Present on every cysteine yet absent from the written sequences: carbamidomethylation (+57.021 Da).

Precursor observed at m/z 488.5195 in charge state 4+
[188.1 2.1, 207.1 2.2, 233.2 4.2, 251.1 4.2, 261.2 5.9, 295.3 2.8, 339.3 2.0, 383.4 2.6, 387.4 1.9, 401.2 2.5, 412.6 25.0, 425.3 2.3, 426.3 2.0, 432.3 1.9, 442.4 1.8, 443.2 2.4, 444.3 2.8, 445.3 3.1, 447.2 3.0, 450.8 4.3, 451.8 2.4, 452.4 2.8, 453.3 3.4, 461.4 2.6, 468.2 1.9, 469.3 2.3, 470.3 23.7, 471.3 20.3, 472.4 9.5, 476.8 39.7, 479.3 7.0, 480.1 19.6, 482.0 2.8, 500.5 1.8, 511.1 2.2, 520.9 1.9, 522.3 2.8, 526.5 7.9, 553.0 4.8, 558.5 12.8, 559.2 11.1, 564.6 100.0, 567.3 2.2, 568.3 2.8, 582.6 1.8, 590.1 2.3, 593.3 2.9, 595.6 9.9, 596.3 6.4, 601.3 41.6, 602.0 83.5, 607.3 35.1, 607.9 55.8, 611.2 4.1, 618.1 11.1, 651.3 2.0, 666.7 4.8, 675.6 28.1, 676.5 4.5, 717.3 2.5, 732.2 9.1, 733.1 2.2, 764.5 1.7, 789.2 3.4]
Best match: MENNIDTLKKLEVIYK
Probability correct: 0.99
Modifications: none | Elemental formula: C87H147N21O27S | Matched intensity: 35% | Backbone bonds with an ion: 8 of 15 | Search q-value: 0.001 | Protein: C4-type zinc ribbon domain-containing protein (BB_0713, O51655)
Fragment annotation:
* 233.2 = a2
* 261.2 = b2
* 412.6 = y10(3+)
* 522.3 = y4
* 558.5 = y9-H2O(2+) or y14-H2O(3+)
* 564.6 = y14(3+)
* 567.3 = y9(2+)
* 607.3 = y15(3+)
* 618.1 = y10(2+)
* 675.6 = y11(2+)
* 717.3 = b6
* 732.2 = y12(2+)
* 764.5 = y6

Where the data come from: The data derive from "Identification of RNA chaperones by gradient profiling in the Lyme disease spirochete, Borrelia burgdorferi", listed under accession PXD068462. The sample under study is from Borreliella burgdorferi. Experimental condition: run type: fraction series; strain: B31-5A4; material: cell lysate; medium: BSK-II medium; extract: glycerol gradient 10-40% fraction; fraction: fraction 5. Proteolytic enzyme: trypsin. Recorded with CID fragmentation (instrument: LTQ Orbitrap Velos). Fragments were measured at unit resolution, so match them within 0.5 m/z.